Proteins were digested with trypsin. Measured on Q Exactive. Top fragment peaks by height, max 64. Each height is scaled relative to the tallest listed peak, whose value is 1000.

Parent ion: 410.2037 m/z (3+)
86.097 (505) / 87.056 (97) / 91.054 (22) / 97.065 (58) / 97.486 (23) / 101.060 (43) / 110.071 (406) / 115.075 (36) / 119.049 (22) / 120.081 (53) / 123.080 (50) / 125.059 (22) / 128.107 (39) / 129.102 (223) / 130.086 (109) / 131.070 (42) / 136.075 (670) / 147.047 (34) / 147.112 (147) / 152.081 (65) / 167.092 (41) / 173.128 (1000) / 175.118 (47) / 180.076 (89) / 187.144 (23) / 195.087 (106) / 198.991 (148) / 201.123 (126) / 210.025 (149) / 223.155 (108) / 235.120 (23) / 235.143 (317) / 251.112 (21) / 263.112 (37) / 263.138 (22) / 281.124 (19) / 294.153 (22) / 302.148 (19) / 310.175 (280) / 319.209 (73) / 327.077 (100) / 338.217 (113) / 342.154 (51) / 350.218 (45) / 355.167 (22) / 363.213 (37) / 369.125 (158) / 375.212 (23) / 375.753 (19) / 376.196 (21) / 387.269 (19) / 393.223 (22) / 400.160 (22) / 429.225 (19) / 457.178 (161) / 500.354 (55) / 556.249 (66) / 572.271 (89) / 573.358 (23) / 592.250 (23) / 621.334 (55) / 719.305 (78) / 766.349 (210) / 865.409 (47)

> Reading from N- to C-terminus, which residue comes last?
K, lysine.

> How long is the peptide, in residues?
10 residues.

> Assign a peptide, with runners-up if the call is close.
SLYVGHFDYK
Est. probability: 99%

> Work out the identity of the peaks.
86.097: imm L/I; 110.071: imm H; 120.081: imm F; 129.102: y1-H2O; 130.086: y1-NH3; 136.075: imm Y; 147.112: y1; 167.092: int GH-CO; 173.128: a2; 195.087: int GH; 201.123: b2; 235.143: int YV-CO; 263.138: int YV; 294.153: int VGH; 310.175: y2; 342.154: int GHF; 355.167: y5^2+; 400.160: int HFD; 457.178: int GHFD; 572.271: y4; 766.349: y6

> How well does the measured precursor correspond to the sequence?
Since the calculated m/z is 410.2048, the error works out to -2.6 ppm.

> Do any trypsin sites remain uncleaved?
None were missed.

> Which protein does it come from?
Nucleolar GTP-binding protein 1 (NOG1, Q02892), residues 203 to 212.

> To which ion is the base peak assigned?
That's a2 at m/z 173.128, in other words the first 2 residues (SL), charge 1+, minus CO.